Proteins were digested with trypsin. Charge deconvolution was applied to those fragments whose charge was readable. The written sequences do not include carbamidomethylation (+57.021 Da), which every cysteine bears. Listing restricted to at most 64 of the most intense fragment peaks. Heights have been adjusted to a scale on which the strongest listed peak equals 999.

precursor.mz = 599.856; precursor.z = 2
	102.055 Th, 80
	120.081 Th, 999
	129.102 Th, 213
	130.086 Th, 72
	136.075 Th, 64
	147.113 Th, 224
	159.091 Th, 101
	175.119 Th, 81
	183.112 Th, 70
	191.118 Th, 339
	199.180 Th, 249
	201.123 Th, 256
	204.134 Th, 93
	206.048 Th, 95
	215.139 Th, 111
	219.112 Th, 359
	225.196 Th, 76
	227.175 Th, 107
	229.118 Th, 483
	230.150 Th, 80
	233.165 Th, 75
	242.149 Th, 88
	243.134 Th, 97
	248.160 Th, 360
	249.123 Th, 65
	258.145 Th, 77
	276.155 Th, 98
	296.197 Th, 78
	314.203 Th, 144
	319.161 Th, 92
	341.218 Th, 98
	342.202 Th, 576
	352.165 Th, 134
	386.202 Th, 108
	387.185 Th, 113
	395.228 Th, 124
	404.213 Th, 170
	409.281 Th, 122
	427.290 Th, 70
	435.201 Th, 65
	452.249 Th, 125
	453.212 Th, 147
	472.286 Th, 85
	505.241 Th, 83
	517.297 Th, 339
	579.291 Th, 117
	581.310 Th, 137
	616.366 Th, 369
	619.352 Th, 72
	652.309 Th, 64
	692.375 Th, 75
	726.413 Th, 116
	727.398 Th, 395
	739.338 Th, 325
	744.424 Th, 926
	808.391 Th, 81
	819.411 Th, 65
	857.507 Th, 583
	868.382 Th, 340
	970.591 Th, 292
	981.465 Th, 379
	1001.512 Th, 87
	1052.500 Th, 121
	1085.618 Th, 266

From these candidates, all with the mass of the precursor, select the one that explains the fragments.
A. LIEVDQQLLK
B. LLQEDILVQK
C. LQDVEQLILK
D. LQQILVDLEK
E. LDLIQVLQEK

The answer is LDLIQVLQEK, option E. Matching b and y ions: 4 for A, 3 for B, 3 for C, 4 for D and 11 for E.

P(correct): 99%
Fragment ions: 744.42 -> y6+, 857.51 -> y7+, 342.20 -> b3+, 229.12 -> b2+, 727.40 -> y6-NH3+, 616.37 -> y5+, 517.30 -> y4+, 970.59 -> y8+, 1085.62 -> y9+, 201.12 -> a2+, 199.18 -> int LI-CO, 147.11 -> y1+, 129.10 -> y1-H2O+, 404.21 -> y3+, 314.20 -> a3+, 726.41 -> y6-H2O+, 387.19 -> y3-NH3+, 386.20 -> y3-H2O+, 227.18 -> int LI, 276.16 -> y2+, 341.22 -> int IQV, 242.15 -> int IQ, 102.06 -> E immonium, 258.15 -> y2-H2O+, 130.09 -> y1-NH3+